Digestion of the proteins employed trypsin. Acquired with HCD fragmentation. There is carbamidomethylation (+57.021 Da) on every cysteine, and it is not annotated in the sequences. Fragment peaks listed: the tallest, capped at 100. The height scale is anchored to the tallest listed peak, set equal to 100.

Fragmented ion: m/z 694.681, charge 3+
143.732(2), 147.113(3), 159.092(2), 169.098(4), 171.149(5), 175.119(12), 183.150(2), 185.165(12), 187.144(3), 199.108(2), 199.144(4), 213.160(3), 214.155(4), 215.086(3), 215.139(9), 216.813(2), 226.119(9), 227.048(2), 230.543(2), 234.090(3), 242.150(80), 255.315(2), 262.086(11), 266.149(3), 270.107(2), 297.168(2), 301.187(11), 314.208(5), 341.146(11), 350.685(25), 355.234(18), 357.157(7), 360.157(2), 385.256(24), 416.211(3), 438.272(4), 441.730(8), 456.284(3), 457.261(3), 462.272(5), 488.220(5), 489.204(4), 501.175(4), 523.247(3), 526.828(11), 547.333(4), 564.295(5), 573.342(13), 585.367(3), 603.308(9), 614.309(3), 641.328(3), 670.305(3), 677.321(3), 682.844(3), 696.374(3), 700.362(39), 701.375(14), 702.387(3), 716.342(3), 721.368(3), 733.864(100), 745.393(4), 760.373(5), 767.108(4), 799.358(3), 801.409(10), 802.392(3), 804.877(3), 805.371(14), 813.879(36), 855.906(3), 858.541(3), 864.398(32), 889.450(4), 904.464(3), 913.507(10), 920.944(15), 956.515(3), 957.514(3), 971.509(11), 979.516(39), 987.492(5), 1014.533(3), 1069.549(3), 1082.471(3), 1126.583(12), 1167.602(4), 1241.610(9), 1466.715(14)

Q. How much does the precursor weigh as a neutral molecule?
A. Taking the proton mass 1.00728 off the m/z and then multiplying by 3 gives 2081.021 Da.

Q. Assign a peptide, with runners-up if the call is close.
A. [+43.0058]-VVITCPQDFPHCSIPLR
Match confidence: 0.99
Also possible: n/a

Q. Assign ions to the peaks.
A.
y1+ +R: 175.12
y3+ +PL: 385.26
y5+ +SI: 585.37
y7++ +HC: 441.73
y8+ +P: 979.52
y9+ +F: 1126.58
y10+ +D: 1241.61
y12+ +PQ: 1466.72
y12++: 733.86
y13++ +C: 813.88
y14++ +T: 864.40
y15++ +I: 920.94
b2+ +[+43.0058]-VV: 242.15
b3+ +I: 355.23
b4+ +T: 456.28
y13-H2O++: 804.88
y13-NH3++: 805.37
b4-H2O+: 438.27
a2+: 214.16
int(VI-CO): 185.17
int(IT-CO): 187.14
int(VI): 213.16
int(IT): 215.14
int(PQ): 226.12
int(TC-CO): 234.09
int(TC): 262.09
int(VIT): 314.21
int(PQD): 341.15
int(DFP): 360.16
int(CPQD): 501.18

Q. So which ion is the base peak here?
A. Identity of m/z 733.864: y12++ - the last 12 residues (PQDFPHCSIPLR), charge 2+.

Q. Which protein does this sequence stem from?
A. Mediator of DNA damage checkpoint protein 1 (MDC1, Q14676), residues 2038 to 2054.

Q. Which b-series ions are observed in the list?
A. b2, b3 and b4.

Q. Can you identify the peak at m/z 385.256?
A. m/z 385.256 is assigned as y3+, that is, the last 3 residues (PLR), charge 1+.